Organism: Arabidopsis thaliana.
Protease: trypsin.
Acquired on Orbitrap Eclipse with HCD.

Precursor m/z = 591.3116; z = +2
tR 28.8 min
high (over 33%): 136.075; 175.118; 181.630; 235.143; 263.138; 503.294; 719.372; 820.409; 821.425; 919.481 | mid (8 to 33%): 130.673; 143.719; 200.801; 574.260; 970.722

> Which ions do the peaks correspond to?
136.075 Imm-Y | 175.118 y1 | 235.143 a2 | 263.138 b2 | 503.294 y5 | 719.372 y7 | 820.409 y8 | 919.481 y9

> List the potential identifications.
* VYVTTDGSAIR: 99%

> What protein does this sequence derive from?
Jacalin-related lectin 11 (JAL11, Q5XF82), residues 173 to 183; it is shared, with other genes numbering 3.

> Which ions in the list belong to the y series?
y1, y5, y7, y8 and y9.